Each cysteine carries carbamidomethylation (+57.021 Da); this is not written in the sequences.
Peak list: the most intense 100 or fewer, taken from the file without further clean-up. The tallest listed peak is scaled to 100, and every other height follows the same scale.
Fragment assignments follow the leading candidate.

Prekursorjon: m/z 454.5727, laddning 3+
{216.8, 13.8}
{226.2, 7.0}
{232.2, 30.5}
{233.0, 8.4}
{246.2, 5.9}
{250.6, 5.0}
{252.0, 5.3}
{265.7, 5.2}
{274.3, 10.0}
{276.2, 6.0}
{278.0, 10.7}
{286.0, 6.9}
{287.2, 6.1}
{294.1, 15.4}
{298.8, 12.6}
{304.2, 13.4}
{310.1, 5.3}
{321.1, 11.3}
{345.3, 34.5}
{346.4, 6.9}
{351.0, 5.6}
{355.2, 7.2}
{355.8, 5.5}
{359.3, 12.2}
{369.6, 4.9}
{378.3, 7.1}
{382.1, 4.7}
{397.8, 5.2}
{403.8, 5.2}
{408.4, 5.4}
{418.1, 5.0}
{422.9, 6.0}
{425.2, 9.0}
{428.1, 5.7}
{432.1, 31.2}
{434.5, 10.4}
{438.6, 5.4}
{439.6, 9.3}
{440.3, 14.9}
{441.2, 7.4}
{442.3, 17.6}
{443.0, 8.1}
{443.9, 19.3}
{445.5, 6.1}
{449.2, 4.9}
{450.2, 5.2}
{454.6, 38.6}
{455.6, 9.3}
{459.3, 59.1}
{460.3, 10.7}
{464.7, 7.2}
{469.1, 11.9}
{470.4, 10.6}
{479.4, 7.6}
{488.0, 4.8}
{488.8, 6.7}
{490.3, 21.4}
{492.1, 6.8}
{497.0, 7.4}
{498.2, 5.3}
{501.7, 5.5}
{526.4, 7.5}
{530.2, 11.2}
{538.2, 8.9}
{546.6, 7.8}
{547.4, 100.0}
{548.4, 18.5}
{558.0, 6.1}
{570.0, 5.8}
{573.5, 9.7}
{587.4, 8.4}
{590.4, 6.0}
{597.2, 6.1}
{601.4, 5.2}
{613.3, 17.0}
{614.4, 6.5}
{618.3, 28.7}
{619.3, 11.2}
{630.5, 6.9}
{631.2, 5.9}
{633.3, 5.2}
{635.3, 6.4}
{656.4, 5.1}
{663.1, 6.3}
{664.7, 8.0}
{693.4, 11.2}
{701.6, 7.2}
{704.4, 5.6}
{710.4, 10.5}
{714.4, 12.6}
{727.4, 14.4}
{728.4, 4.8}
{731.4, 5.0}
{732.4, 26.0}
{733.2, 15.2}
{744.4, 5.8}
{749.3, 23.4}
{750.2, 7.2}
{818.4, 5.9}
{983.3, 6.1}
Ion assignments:
216.8	b3^2
232.2	y2
274.3	b4^2
276.2	a2
304.2	b2
345.3	y3
432.1	b3
442.3	y4-NH3
459.3	y4
460.3	y4 isotope
530.2	b4-NH3 or y9^2
547.4	b4
548.4	b4 isotope
613.3	y5-NH3
614.4	y5-NH3 isotope
618.3	b5
619.3	b5 isotope
630.5	y5
727.4	y6-NH3
728.4	y6-NH3 isotope
732.4	b6
733.2	b6 isotope
744.4	y6
Call: RFQDANK(+43.01)NLGR
Conf.: high, 90%
Mods: carbamylation on K7
Precursor error: +0.2 ppm
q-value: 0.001
Residues whose order the peaks leave open: R1-F2, G10-R11

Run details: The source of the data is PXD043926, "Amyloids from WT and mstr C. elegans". Derived from Caenorhabditis elegans. Sample conditions: strain: N2; genotype: wild type; material: whole worms; time: young adult; extract: amyloid enrichment (water-recovered, NaCl-precipitated insoluble fraction). Proteins were cut into peptides with trypsin. Spectra were recorded on Orbitrap Fusion Lumos using HCD fragmentation. Fragment m/z values are accurate only to about 0.5.